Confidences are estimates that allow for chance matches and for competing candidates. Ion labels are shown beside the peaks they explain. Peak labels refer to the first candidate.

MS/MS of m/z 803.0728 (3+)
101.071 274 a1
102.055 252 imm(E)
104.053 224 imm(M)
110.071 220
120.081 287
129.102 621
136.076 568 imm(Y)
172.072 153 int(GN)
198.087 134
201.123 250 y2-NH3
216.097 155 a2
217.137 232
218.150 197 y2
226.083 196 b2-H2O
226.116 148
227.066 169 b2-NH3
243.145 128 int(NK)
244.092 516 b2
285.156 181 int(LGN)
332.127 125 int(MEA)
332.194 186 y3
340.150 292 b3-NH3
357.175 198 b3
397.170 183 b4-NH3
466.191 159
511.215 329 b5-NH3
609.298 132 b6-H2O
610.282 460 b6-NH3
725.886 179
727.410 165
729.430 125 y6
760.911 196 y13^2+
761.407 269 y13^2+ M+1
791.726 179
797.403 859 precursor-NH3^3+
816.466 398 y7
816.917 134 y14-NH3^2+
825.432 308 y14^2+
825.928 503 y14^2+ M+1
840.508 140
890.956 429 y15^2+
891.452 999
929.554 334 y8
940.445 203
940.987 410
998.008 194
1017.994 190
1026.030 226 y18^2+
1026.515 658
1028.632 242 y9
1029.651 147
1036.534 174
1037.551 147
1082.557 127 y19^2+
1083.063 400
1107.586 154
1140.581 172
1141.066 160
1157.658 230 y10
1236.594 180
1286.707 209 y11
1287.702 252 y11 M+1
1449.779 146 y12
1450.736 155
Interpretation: QDLGNVMEAYEEVLSRLQNKA [99%]
Modified residues: none; Molecular formula: C102H167N29O36S; Calculated mass: 2406.1849 Da; Precursor error: +4.8 ppm; Intensity explained: 60%; Bond coverage: 14 of 20; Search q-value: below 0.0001; From protein: Phosphoribosylaminoimidazole-succinocarboxamide synthase (purC, B2UP00); Location: 216-236; Taxon: Akkermansia muciniphila; Measured neutral mass: 2406.197 Da; Stretches of unproven order: Q1-D2, G4-V6, R16-Q18, K20-A21

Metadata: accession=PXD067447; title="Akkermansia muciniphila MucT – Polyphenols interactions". The sample was sourced from Akkermansia muciniphila ATCC BAA-835. Sample details: strain: MucT (ATCC BAA-835); material: cells; medium: basal medium; treatment: vehicle control; time: 12 h. The enzyme used for digestion was trypsin. The fragmentation method was HCD, and the measurements were made on Orbitrap Exploris 480.